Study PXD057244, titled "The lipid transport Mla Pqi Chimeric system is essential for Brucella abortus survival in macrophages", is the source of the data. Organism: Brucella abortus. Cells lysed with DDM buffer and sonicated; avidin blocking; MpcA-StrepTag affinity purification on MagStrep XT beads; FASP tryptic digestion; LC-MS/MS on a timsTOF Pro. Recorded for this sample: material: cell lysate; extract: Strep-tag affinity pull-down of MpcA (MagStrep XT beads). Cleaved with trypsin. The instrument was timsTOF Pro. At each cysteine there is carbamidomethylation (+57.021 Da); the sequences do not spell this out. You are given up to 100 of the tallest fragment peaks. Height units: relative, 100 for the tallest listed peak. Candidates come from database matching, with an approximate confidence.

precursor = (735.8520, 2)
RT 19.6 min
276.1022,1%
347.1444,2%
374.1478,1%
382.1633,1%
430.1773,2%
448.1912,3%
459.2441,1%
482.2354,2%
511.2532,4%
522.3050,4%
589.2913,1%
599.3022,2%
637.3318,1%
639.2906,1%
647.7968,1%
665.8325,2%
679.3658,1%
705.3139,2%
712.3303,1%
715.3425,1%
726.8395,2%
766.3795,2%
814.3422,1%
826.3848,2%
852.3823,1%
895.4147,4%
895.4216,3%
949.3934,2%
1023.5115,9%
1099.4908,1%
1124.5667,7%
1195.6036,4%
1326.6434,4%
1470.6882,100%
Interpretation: SGMATKEEDFVTR (confidence 0.99)
Mods: none | Molecular formula: C61H99N17O23S | Species: Brucella abortus | Neutral mass: 1469.689 Da | Order taken from the database: S1-G2, F10-R13
Ions assigned: 522.3050 = y4; 637.3318 = y5; 766.3795 = y6; 895.4147 = y7; 1023.5115 = y8; 1124.5667 = y9; 1195.6036 = y10; 1326.6434 = y11; 276.1022 = b3; 347.1444 = b4; 448.1912 = b5; 705.3139 = b7; 949.3934 = b9; 589.2913 = y10-H2O(2+); 430.1773 = b5-H2O; 726.8395 = precursor-H2O(2+); 1470.6882 = precursor